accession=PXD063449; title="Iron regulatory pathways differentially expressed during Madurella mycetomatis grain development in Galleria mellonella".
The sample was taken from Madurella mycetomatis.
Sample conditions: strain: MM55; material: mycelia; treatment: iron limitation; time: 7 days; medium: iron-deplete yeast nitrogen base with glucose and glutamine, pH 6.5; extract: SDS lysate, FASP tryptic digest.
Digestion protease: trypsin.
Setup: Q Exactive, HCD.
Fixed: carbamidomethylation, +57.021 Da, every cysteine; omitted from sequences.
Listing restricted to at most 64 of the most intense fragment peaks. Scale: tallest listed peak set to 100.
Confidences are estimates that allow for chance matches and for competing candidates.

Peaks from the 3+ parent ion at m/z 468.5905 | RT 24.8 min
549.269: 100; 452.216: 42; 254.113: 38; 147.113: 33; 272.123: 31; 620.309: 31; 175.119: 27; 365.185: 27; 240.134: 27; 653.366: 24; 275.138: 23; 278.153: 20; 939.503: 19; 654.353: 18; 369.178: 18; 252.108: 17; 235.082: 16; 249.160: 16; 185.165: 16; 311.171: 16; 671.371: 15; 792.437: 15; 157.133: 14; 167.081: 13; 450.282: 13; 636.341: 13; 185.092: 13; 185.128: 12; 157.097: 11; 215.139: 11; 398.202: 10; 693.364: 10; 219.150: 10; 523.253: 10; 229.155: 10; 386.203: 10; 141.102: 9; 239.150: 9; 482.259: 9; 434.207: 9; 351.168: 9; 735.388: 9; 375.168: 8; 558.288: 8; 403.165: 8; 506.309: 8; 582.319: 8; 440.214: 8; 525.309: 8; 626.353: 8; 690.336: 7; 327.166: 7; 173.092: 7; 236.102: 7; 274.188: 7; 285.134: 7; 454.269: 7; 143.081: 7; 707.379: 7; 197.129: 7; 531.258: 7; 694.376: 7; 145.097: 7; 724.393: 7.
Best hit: QKEITALAPSSMK, 0.99
Modified residues: none | Formula: C60H106N16O20S | Theoretical neutral mass: 1402.7490 Da | Precursor mass error: +0.5 ppm | Matched intensity: 58% | Protein match: Actin (MMYC01_205364, A0A175W1E5) | Peptide ends: one end was not made by the enzyme
Peak identities: [(145.10, "int. TA-28"), (147.11, "y(1)"), (157.13, "int. AL-28"), (173.09, "int. TA"), (185.09, "b(3)-17^2"), (185.13, "int. AL"), (197.13, "int. IT-18"), (215.14, "int. IT"), (239.15, "b(2)-18"), (240.13, "b(2)-17"), (254.11, "int. PSS-18"), (272.12, "int. PSS"), (275.14, "y(5)^2"), (278.15, "y(2)"), (365.19, "y(3)"), (369.18, "b(3)-17"), (386.20, "b(3)"), (403.17, "int. PSSM"), (434.21, "y(4)-18"), (452.22, "y(4)"), (482.26, "b(4)-17"), (531.26, "y(5)-18"), (549.27, "y(5)"), (582.32, "b(5)-18"), (620.31, "y(6)"), (653.37, "b(6)-18"), (671.37, "b(6)")]